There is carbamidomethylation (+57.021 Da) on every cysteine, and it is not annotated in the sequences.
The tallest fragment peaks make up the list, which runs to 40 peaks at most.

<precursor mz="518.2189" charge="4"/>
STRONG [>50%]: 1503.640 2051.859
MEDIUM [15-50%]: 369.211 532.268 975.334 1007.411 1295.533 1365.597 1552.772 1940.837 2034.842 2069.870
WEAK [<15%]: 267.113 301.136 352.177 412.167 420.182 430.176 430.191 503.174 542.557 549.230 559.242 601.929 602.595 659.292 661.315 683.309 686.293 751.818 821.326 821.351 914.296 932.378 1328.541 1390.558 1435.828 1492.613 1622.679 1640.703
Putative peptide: EHYHHACKGECEYHGR
Confidence: 0.99
Formula: C86H120N30O27S2
Monoisotopic mass: 2068.8381 Da
Intensity explained: 49%
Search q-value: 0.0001
What each peak is:
267.113 b2
352.177 y3-NH3
412.167 b3-H2O
430.176 b3
532.268 y4
549.230 b4-H2O
601.929 y14 3+
661.315 y5
686.293 b5-H2O
821.351 y6
932.378 y7-H2O
1007.411 y8
1295.533 y10
1503.640 y12
1622.679 y13-H2O
1640.703 y13
1940.837 y15
2069.870 parent

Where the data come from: The material is from Arabidopsis thaliana. Experimental condition: material: seedlings; time: 10 days; extract: anti-GFP immunoprecipitation. enzyme=trypsin. MS2 spectra: CID, acquired on timsTOF Pro.